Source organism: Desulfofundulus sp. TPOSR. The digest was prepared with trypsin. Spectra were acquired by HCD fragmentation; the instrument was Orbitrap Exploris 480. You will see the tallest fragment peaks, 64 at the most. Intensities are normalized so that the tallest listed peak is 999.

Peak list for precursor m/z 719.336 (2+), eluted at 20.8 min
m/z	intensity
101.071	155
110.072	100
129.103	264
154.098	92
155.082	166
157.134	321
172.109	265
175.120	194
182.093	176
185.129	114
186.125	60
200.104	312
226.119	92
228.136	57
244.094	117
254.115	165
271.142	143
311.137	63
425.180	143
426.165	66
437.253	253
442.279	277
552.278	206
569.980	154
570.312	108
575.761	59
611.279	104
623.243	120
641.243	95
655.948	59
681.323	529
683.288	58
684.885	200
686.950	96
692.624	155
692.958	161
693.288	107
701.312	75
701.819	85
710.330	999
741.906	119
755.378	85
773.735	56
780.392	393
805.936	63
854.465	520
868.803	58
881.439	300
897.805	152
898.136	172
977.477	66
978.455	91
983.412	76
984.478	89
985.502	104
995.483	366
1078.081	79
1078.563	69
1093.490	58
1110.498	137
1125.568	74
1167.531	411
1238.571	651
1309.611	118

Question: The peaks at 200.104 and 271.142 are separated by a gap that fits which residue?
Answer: Between the peaks lies a gap of 71.038, matching alanine (A), for which the residue mass is 71.037.

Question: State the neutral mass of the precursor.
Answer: The neutral mass is 1436.657 Da, from (m/z − 1.00728) × 2.

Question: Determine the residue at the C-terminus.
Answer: Arginine, i.e. R.

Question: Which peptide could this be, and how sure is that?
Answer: QAAGDNTVEDYVR (very strong)

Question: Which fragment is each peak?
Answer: 175.120 -> y1; 437.253 -> y3; 552.278 -> y4; 681.323 -> y5; 780.392 -> y6; 881.439 -> y7; 995.483 -> y8; 1167.531 -> y10; 1238.571 -> y11; 1309.611 -> y12; 200.104 -> b2; 271.142 -> b3; 977.477 -> y8-H2O; 978.455 -> y8-NH3; 1093.490 -> y9-NH3; 575.761 -> y10-NH3++; 611.279 -> y11-NH3++; 182.093 -> b2-H2O; 254.115 -> b3-NH3; 311.137 -> b4-NH3; 425.180 -> b5-H2O; 426.165 -> b5-NH3; 983.412 -> b10-H2O; 101.071 -> a1; 172.109 -> a2; 710.330 -> precursor-H2O++; 244.094 -> internal AGD

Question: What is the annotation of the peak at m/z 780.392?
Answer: m/z: 780.392 | Ion: y6 | Description: the last 6 residues (VEDYVR), charge 1+